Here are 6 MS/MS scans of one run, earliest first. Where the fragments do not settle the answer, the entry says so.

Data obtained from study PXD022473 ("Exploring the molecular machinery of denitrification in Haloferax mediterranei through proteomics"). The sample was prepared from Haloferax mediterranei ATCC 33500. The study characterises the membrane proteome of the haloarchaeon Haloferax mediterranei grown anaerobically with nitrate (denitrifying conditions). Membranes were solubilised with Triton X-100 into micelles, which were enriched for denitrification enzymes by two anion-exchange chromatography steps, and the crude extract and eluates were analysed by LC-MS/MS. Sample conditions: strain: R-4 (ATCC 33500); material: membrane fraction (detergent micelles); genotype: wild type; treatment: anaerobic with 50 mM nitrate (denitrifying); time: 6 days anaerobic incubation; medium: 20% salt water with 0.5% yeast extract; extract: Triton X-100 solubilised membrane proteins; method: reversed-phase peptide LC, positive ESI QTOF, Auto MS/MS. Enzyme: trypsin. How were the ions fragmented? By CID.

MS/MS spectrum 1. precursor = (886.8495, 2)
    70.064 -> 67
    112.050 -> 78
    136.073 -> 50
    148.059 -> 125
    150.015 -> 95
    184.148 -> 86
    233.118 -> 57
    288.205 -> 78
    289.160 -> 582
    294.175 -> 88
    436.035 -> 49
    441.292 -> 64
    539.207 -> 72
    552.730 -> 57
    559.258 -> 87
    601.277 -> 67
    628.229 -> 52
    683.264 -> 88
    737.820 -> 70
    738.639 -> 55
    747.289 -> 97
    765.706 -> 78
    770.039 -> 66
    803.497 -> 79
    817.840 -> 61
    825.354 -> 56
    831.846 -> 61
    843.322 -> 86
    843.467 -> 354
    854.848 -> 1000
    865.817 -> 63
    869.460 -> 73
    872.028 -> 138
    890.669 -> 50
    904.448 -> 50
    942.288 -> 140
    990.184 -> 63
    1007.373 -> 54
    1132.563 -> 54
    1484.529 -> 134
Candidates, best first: no confident match

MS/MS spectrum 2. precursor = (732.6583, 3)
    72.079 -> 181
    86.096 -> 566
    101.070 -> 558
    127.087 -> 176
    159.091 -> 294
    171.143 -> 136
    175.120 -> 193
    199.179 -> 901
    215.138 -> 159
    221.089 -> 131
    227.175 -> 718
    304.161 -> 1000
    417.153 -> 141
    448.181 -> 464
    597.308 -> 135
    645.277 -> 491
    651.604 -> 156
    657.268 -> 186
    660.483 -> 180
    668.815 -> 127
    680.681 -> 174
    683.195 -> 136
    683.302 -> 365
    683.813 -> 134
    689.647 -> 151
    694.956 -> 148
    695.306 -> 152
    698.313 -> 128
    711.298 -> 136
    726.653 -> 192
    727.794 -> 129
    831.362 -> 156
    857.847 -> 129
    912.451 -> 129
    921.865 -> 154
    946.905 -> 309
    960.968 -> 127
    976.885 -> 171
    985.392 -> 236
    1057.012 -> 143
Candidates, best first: {"IIQQC[Carbamidomethyl]VDLLEDWPEDER plus a calcium ion in place of two protons (+37.947 Da), site not determined": 0.40, "anything else": 0.60}
Fragment ions:
* 304.161 = y2
* 199.179 = a2
* 227.175 = b2
* 86.096 = immonium L/I
* 101.070 = immonium Q
* 645.277 = y5
* 159.091 = immonium W
* 985.392 = y15++
* 175.120 = y1
* 726.653 = parent-H2O+++
* 657.268 = y15+++
* 72.079 = immonium V
* 976.885 = y15-NH3++
* 831.362 = y6
* 417.153 = internal QQC[Carbamidomethyl]
* 727.794 = y11++

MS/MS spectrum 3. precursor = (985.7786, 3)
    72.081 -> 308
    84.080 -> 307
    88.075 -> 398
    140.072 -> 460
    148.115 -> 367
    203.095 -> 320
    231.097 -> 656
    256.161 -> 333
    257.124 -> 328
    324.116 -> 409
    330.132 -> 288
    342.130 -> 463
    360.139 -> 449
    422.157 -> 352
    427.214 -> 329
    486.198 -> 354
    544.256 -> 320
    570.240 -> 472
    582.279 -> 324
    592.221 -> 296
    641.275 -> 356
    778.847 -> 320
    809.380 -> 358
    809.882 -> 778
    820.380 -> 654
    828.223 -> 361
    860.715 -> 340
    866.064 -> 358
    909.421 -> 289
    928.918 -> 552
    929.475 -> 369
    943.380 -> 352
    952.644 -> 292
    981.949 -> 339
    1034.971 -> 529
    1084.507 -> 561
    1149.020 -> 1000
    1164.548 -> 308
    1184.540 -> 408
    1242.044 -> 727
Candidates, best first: {"ETEIDAEVNVTDPDQLQQFLDQEEK and a sodium ion in place of a proton (+21.982 Da), position not fixed by the fragments": 0.40, "anything else": 0.60}
Fragment ions:
* 1149.020 = y19++
* 231.097 = b2
* 820.380 = y13++
* 1084.507 = y18++
* 1034.971 = y17++
* 570.240 = b5-H2O
* 342.130 = b3-H2O
* 360.139 = b3
* 1184.540 = y20++
* 866.064 = y22+++
* 641.275 = b6-H2O
* 257.124 = internal QQ
* 72.081 = immonium V
* 1164.548 = y9
* 84.080 = immonium K-NH3

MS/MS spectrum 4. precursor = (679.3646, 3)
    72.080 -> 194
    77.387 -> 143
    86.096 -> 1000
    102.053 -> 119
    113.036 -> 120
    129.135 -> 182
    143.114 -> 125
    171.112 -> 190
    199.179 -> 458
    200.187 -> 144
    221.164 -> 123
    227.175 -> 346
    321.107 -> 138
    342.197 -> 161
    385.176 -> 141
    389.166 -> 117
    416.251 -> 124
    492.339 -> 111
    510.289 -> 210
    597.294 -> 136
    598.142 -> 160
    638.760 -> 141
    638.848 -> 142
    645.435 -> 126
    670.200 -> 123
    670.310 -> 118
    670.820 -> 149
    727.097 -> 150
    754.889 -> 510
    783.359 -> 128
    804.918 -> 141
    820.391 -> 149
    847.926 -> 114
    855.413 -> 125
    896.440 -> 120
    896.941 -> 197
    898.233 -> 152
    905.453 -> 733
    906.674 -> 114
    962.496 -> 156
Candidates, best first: not identified

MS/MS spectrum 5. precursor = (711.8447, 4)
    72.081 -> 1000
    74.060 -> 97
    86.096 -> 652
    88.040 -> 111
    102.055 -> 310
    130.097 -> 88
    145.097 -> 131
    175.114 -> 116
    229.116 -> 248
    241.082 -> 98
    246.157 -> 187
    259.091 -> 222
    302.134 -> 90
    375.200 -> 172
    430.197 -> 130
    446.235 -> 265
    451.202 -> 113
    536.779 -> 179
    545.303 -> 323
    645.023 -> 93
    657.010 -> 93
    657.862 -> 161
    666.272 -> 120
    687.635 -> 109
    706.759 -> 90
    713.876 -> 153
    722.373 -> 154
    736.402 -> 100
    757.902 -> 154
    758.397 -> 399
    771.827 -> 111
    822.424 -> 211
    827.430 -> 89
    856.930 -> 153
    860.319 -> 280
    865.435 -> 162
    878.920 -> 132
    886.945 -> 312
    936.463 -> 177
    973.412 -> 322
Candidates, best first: {"TAEQEADDIVEEAEAK[Carbamyl]REELVAEAR": 0.80, "anything else": 0.20}
Fragment ions:
* 72.081 = immonium V
* 86.096 = immonium L/I
* 545.303 = y5
* 973.412 = b9
* 886.945 = y15++
* 102.055 = immonium E
* 860.319 = b8
* 446.235 = y4
* 259.091 = internal EE
* 822.424 = y14++
* 246.157 = y2
* 936.463 = y16++
* 375.200 = y3
* 657.862 = y11++
* 722.373 = y12++
* 757.902 = y13++
* 713.876 = y12-NH3++
* 145.097 = a2
* 430.197 = b4
* 88.040 = immonium D
* 241.082 = internal EE-H2O
* 74.060 = a1
* 302.134 = b3

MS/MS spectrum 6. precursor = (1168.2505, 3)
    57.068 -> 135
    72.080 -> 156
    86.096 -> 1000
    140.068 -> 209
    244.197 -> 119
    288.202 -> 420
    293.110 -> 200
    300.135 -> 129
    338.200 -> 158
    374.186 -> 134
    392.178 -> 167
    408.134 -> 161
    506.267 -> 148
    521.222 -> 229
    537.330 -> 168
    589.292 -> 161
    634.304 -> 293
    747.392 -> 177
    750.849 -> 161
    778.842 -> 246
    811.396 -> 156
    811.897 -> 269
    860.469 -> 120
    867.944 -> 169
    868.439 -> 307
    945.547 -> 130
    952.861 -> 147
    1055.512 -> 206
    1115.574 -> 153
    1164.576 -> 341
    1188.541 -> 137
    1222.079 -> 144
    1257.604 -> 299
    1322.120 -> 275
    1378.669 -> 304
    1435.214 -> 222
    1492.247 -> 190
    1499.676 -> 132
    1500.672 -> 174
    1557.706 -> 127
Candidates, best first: {"LDYEILLEADPDVLLVLGPMTDYFNIDDIR and a sodium ion in place of a proton (+21.982 Da), position not fixed by the fragments": 0.40, "anything else": 0.60}
Fragment ions:
* 86.096 = immonium L/I
* 288.202 = y2
* 1164.576 = y20++
* 1378.669 = y24++
* 1257.604 = y22++
* 634.304 = b5
* 1322.120 = y23++
* 778.842 = y13++
* 521.222 = b4
* 1435.214 = y25++
* 1055.512 = y8
* 293.110 = internal YE
* 747.392 = b6
* 1500.672 = y12 isotope
* 392.178 = b3
* 408.134 = internal DYE
* 72.080 = immonium V
* 1222.079 = y21++
* 1499.676 = y12
* 860.469 = b7